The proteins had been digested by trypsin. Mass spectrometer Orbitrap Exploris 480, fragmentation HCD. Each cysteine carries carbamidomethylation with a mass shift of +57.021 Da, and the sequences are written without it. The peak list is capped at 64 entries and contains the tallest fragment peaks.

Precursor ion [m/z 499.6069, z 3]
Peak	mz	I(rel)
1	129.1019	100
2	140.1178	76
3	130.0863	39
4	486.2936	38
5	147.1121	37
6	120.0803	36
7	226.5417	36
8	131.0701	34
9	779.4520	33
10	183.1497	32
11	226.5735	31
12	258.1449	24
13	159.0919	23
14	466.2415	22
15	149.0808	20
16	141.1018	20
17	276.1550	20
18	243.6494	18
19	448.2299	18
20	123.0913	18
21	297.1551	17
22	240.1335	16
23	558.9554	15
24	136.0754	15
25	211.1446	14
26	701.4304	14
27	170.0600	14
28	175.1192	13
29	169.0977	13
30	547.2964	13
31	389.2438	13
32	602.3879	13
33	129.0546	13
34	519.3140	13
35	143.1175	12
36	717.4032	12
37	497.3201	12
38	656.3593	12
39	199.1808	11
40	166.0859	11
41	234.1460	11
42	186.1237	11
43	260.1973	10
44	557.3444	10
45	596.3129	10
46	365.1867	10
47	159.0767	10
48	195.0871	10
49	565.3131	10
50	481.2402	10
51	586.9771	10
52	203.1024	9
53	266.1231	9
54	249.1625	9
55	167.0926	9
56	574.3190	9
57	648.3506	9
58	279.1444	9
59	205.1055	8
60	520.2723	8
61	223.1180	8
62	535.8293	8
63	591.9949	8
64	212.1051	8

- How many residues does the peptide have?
  It contains 15 residues.

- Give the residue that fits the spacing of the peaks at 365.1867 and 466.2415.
  Subtraction gives 101.0548, which matches the residue mass of threonine (T) (101.0477).

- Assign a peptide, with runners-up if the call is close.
    GHAVTVTNDGATILK (high, 99%)

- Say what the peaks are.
    129.1019 y1-H2O+
  130.0863 y1-NH3+
  147.1121 y1+
  167.0926 a2+
  195.0871 b2+
  260.1973 y2+
  266.1231 b3+
  365.1867 b4+
  448.2299 b5-H2O+
  466.2415 b5+
  547.2964 b6-H2O+
  565.3131 b6+
  602.3879 y6+
  648.3506 b7-H2O+
  717.4032 y7+

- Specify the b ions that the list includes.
  b2, b3, b4, b5 and b6.

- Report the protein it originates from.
  T-complex protein 1 subunit beta (CCT2, Q940P8), residues 53 to 67.

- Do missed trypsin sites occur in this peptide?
  None were missed.